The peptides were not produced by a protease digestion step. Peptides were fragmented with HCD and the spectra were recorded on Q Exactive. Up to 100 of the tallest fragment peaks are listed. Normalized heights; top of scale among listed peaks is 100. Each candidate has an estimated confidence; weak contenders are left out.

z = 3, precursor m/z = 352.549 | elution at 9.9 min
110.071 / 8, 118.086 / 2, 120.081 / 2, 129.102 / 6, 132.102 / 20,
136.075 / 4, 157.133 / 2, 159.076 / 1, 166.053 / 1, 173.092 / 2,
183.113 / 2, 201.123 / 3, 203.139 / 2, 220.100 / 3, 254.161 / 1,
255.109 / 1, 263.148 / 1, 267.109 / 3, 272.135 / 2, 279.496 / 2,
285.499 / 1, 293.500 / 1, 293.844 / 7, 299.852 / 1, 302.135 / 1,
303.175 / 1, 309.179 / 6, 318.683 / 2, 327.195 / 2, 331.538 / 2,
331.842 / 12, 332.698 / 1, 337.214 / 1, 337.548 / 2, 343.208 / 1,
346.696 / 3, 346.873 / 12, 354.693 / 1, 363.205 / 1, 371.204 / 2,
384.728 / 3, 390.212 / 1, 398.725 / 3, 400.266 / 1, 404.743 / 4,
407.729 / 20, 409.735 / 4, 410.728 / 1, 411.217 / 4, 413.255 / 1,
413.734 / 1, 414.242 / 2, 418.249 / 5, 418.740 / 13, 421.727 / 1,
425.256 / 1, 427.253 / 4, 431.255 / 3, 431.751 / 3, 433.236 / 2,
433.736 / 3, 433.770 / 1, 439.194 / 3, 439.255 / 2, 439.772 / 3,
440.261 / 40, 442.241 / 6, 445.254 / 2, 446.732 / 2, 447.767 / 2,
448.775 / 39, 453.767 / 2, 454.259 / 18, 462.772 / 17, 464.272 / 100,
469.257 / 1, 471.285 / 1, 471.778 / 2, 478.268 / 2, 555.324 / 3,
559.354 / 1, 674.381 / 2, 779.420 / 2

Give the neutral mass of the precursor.
1054.625 Da, which is the difference m/z − 1.00728 multiplied by 3.

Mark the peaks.
y1 (132.102), int(SA) (159.076), int(IS-H2O) (183.113), int(IS) (201.123), y2 (203.139), int(PR) (254.161), int(RD) (272.135), b5-NH3++ (318.683), b5++ (327.195), prec-NH3+++ (346.873), b7-H2O++ (418.249), b7-NH3++ (418.740), b7++ (427.253), b8-H2O++ (453.767), b8-NH3++ (454.259), b8++ (462.772), y8++ (464.272), y5 (559.354), y6 (674.381)

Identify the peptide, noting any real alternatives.
- KPRDRISAI (confidence 0.99)